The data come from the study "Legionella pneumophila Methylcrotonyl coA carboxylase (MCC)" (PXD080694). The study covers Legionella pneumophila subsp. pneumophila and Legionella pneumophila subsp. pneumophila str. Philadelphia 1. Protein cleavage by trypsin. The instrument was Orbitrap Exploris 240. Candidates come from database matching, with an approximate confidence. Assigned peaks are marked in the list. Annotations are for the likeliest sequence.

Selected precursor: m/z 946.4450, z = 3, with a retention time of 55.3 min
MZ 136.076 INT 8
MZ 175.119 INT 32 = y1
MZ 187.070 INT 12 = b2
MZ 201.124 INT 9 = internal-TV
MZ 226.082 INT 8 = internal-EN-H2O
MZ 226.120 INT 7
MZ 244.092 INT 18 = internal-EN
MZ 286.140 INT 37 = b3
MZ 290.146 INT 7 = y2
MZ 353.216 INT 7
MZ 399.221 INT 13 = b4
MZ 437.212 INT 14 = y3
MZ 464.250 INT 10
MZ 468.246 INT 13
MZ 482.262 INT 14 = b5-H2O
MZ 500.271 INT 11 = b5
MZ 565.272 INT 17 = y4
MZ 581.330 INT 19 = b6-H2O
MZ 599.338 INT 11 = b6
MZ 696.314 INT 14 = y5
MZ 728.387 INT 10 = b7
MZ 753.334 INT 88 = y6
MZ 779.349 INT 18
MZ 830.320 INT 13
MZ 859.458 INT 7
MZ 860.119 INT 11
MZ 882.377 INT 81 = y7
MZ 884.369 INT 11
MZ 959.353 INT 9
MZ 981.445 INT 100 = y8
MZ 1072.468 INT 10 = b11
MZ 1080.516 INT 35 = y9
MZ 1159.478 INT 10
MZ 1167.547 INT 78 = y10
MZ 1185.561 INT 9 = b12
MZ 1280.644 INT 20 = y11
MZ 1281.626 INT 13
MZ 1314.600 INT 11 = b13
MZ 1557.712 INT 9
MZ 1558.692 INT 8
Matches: {"EGVITVEDGN[Deamidated]GLENELSVVEGMQFDR": "90%"}
Modifications: deamidation on N10 | Molecular formula: C119H189N31O47S | Backbone bonds with an ion: 20 of 25 | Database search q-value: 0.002 | Protein's organism: Legionella pneumophila | Order not shown by the fragments: E1-G2, D8-G11, N14-E15